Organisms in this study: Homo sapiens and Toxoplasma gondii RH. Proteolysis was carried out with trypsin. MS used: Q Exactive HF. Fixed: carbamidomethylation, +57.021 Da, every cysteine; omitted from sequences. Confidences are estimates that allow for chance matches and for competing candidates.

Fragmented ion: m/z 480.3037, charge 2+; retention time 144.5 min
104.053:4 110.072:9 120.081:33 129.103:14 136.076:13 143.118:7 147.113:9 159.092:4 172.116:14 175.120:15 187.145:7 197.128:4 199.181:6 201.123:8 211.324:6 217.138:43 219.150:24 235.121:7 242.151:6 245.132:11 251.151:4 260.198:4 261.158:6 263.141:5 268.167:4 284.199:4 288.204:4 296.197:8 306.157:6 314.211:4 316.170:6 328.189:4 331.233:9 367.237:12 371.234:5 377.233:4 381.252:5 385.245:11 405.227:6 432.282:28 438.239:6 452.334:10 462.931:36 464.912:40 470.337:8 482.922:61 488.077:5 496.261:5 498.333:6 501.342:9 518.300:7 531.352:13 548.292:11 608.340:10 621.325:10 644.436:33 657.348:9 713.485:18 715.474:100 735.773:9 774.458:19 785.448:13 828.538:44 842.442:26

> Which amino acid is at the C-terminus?
K, that is, lysine.

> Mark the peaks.
104.053 is imm(M), 129.103 is y1-H2O, 147.113 is y1, 201.123 is y2-NH3, 217.138 is a2, 245.132 is b2, 284.199 is internal ALV, 314.211 is y3-NH3, 316.170 is b3, 331.233 is y3, 385.245 is internal ALVT, 432.282 is y4, 531.352 is y5, 644.436 is y6, 715.474 is y7

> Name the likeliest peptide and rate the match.
MLALVTLAK, confident